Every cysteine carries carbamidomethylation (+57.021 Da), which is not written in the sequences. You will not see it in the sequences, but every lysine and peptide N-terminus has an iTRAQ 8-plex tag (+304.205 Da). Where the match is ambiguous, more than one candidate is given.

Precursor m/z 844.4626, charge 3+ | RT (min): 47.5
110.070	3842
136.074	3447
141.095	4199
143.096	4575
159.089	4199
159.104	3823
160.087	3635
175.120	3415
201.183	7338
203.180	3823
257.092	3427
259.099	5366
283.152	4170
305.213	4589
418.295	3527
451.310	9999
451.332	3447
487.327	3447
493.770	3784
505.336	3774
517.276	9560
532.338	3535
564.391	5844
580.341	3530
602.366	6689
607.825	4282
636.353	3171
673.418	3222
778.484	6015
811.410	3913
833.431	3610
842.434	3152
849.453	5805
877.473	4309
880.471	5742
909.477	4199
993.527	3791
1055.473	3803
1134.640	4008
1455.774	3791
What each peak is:
| m/z | ion |
|---|---|
| 451.310 | y1 |
| 880.471 | y4 |
| 532.338 | b2 |
| 849.453 | b4 |
| 493.770 | b5++ |
| 607.825 | b7++ |
| 1455.774 | b10 |
| 110.070 | Imm-H |
| 159.089 | Imm-W |
| 305.213 | intact tag |
Rank 1: VQWMHIDLAGPVWNEK
Probability: 90%
Mass error: +1.7 ppm
Explained intensity: 28%
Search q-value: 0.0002
Measured neutral mass: 2530.366 Da

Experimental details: Organism of origin: Arachis hypogaea. Sample details: run type: fraction series; material: shell; extract: high-pH reversed-phase peptide fraction; itraq channels: mixed treatment conditions. The protease here was trypsin. Measurements were performed with TripleTOF 5600 as the instrument.